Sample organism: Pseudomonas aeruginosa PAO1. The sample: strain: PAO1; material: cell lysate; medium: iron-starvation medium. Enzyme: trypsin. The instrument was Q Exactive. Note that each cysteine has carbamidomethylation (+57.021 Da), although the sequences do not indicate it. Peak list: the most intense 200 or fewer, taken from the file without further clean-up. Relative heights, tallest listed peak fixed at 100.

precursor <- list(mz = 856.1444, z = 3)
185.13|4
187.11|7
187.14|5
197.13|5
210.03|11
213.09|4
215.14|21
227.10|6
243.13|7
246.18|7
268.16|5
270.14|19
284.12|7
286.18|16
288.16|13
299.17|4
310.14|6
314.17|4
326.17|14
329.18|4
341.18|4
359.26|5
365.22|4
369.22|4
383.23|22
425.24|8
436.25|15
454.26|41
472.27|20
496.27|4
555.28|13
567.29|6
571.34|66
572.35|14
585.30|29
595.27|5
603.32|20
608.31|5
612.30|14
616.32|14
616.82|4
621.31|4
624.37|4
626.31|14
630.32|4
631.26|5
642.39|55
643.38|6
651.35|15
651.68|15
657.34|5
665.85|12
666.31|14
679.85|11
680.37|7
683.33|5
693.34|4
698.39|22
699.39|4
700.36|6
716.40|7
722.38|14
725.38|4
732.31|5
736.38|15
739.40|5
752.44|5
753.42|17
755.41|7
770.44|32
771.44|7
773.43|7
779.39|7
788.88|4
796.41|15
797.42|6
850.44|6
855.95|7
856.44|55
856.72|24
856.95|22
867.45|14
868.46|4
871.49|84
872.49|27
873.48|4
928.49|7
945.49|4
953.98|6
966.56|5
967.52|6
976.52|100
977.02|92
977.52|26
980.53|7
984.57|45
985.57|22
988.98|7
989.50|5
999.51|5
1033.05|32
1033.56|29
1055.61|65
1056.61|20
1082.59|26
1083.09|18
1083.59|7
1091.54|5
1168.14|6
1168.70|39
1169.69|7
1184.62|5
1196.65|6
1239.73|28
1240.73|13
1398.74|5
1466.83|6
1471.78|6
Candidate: SVTLAMLGPETNLALALTQAPDIVK, very strong, 99%
PTMs: none | Chemical formula: C114H196N28O36S | Monoisotopic mass: 2565.4088 Da | Precursor error: +1.0 ppm | Neutral mass: 2565.411 Da | Residues the ladder does not order: S1-V2, L4-A5, P9-E10, N12-L13, P21-D22, V24-K25
Fragment annotation: internal-LA (185.13); b2 (187.11); internal-TL-CO (187.14); internal-TL-H2O (197.13); internal-PD (213.09); internal-TL (215.14); internal-PE (227.10); y2 (246.18); internal-LGP (268.16); b3-H2O (270.14); internal-GPE (284.12); y5(2+) (286.18); b3 (288.16); internal-NLA (299.17); internal-PDI (326.17); internal-TNL (329.18); y3 (359.26); b4-H2O (383.23); internal-PDIV (425.24); y8(2+) (436.25); b5-H2O (454.26); b5 (472.27); internal-PETNL (555.28); y5 (571.34); y5 M+1 (572.35); b6-H2O (585.30); b6 (603.32); y6-H2O (624.37); internal-PETNLA (626.31); y6 (642.39); y6 M+1 (643.38); b7-H2O (698.39); b7-H2O M+1 (699.39); b7 (716.40); y7-H2O (752.44); y7-NH3 (753.42); b8-H2O (755.41); y7 (770.44); y7 M+1 (771.44); b8 (773.43); y8 (871.49); y8 M+1 (872.49); y9-H2O (966.56); y9 (984.57); y9 M+1 (985.57); b10 (999.51); y10 (1055.61); y10 M+1 (1056.61); y11 (1168.70); y11 M+1 (1169.69); y12 (1239.73); y12 M+1 (1240.73); b14 (1398.74); y14 (1466.83)